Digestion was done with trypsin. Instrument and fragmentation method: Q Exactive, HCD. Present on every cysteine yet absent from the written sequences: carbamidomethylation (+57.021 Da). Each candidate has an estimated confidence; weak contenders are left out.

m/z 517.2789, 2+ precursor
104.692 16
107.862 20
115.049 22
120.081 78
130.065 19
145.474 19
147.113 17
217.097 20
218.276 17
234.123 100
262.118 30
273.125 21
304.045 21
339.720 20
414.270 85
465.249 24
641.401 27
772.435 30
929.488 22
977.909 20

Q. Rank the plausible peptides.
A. {"NFMNLPGIK": "99%"}

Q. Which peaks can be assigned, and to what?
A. imm F (120.081), y1 (147.113), a2 (234.123), b2 (262.118), y4 (414.270), y6 (641.401), y7 (772.435)

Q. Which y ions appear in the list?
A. y1, y4, y6 and y7.

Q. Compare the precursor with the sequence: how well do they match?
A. Calc. m/z 517.2786, error +0.6 ppm.

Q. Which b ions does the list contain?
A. b2.

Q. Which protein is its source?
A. Ribulose bisphosphate carboxylase/oxygenase activase, chloroplastic (LOC112292188, A0A2K1JCZ6), residues 150 to 158; it is shared, with other genes numbering 3.